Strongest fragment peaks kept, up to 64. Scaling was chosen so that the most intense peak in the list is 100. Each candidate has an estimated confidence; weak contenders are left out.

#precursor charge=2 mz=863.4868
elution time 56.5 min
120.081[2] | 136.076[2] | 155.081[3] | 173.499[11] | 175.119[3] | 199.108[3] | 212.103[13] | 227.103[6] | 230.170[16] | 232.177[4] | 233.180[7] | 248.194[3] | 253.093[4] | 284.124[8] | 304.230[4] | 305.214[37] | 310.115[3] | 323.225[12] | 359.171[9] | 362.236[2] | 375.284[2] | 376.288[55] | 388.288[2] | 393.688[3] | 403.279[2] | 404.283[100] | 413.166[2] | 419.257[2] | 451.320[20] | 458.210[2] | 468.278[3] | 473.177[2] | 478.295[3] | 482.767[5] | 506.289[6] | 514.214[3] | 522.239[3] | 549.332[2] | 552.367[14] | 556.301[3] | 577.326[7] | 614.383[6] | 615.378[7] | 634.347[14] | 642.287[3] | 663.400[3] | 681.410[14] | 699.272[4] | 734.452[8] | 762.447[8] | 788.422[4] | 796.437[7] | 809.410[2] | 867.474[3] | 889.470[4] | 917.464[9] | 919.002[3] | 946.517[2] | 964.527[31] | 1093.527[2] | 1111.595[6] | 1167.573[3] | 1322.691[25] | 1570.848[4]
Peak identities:
451.32 → y1
552.37 → y2
681.41 → y3
796.44 → y4
867.47 → y5
964.53 → y6
482.77 → y6++
1111.60 → y7
556.30 → y7++
1322.69 → y9
404.28 → b1
615.38 → b3
762.45 → b4
663.40 → y3-H2O
946.52 → y6-H2O
376.29 → a1
734.45 → a4
212.10 → int PN
284.12 → int PAD
359.17 → int PNF
413.17 → int PADE
514.21 → int PADET
642.29 → int PNFPAD
120.08 → F immonium
305.21 → intact tag
Suggested sequence: (tmtpro)-VPNFPADETK(tmtpro)
How sure: near certain
Runners-up: none close
Calculated mass: 1724.9594 Da; Matched intensity: 69%; Bonds covered: 8 of 9; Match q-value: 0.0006; Order not fixed by the main ion series: P2-N3

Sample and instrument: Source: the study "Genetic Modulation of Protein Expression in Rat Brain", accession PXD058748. The analysed material came from Rattus norvegicus. Sample conditions: material: whole brain. The protease used was trypsin. MS2 spectra: HCD, acquired on Orbitrap Fusion.